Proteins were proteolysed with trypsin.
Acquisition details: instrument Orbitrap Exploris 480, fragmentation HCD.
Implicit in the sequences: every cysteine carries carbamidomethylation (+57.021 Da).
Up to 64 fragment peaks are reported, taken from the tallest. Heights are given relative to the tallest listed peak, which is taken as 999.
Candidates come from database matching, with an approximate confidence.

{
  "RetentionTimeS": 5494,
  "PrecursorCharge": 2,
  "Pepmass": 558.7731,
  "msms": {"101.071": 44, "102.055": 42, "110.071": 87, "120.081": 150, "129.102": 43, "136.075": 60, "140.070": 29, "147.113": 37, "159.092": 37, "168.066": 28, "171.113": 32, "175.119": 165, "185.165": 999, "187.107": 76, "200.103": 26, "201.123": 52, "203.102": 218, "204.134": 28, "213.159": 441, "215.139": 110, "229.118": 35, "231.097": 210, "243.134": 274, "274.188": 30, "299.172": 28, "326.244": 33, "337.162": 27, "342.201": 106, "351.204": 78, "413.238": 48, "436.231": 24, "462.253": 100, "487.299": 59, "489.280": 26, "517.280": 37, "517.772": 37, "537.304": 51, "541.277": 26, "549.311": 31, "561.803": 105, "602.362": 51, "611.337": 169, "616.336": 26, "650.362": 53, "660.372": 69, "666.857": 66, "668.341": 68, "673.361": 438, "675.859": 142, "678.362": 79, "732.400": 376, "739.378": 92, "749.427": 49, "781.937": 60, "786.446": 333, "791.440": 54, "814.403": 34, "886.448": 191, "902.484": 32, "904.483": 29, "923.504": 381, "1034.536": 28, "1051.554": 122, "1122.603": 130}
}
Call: TEFAMSVFGK (confident, 99%)
Molecular formula: C51H77N11O15S
Monoisotopic mass: 1115.5321 Da
Precursor mass error: -0.4 ppm
Bond coverage: 7 of 9
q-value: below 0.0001
Measured neutral mass: 1115.532 Da
Peak assignments:
imm. E	102.06
imm. F	120.08
y1-H2O	129.10
y1	147.11
y2-NH3	187.11
a2	203.10
y2	204.13
b2	231.10
y3	351.20
y5	537.30
y6	668.34
y7	739.38
y8	886.45
Further peaks fit a co-eluting peptide: LVLEVAQHLGENVVR [z=3] - y1 175.12, b2 213.16, y2 274.19, b3 326.24, y4 487.30, y6 673.36, y7 786.45, y8 923.50, y10 1122.60